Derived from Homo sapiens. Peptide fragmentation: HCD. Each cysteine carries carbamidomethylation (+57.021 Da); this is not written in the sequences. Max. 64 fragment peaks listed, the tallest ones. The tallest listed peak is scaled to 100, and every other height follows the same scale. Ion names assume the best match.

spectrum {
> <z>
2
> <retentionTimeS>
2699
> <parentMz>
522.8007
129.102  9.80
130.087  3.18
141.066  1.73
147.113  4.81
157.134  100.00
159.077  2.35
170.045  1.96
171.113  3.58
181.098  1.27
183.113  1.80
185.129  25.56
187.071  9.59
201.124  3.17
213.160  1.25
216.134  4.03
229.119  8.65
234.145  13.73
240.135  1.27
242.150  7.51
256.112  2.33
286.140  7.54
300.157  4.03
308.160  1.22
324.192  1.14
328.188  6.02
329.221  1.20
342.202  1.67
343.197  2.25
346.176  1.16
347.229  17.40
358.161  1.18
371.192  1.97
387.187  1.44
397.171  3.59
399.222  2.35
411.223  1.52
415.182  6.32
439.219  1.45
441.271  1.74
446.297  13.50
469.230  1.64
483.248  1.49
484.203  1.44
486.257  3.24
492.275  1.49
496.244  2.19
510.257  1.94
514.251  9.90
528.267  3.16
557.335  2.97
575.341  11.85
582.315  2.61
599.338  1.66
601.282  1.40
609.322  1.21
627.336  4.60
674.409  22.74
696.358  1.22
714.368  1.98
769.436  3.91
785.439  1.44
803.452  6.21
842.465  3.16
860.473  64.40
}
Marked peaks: y1 = 147.113, y2 = 234.145, y3 = 347.229, y4 = 446.297, y5 = 575.341, y6 = 674.409, y7 = 803.452, y8 = 860.473, b2 = 185.129, b3 = 242.150, b4 = 371.192, y1-H2O = 129.102, y1-NH3 = 130.087, y2-H2O = 216.134, y3-H2O = 329.221, y5-H2O = 557.335, y7-H2O = 785.439, y8-H2O = 842.465, a2 = 157.134, a4 = 343.197, internal-GE-CO = 159.077, internal-LG = 171.113, internal-LS-H2O = 183.113, internal-GE = 187.071, internal-LS = 201.124, internal-VL = 213.160, internal-EV = 229.119, internal-GEV = 286.140, internal-LGE = 300.157, internal-EVL-H2O = 324.192, internal-VEV = 328.188, internal-EVL = 342.202, internal-EVE = 358.161, internal-LGEV = 399.222, internal-GEVE = 415.182, internal-VEVL = 441.271
First choice: ALGEVEVLSK
Estimated probability: 0.99
Could also be: none close
PTMs: none | Molecular formula: C46H81N11O16 | Monoisotopic mass: 1043.5863 Da | Matched intensity: 86% | Backbone bonds with an ion: 8 of 9 | Precursor neutral mass: 1043.587 Da | Residues the ladder does not order: A1-L2